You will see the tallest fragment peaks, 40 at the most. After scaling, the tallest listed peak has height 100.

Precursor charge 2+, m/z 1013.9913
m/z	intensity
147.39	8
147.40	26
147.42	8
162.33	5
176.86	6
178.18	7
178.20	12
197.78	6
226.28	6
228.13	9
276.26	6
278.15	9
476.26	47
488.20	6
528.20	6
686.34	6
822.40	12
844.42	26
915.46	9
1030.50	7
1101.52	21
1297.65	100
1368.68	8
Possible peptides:
1) GGLASGDTAPVADAPAAEPTMK - good
Formula: C85H139N23O32S; Calculated monoisotopic mass: 2025.9677 Da; Matched intensity: 67%; Cleavages seen: 9 of 21; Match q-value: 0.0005; From protein: Reticulon-like protein (LOC113497813, A0A7E5VYE6); Location: 9-30; Precursor neutral mass: 2025.968 Da; Specificity: one end was not made by the enzyme
Annotation:
228.13 b3
278.15 y2
476.26 y4
844.42 y8
915.46 y9
1030.50 y10
1101.52 y11
1297.65 y13
1368.68 y14

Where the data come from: The study's record names Spodoptera frugiperda and Trichoplusia ni. Recorded for this sample: strain: High Five; material: cells; extract: tryptic peptides, high pH reversed-phase prefractionated; method: MaxQuant Andromeda peak list, HCD FTMS. Digestion of the proteins employed trypsin. These are deconvoluted peaks, so an ion of higher charge, the precursor included, can appear at its 1+ m/z.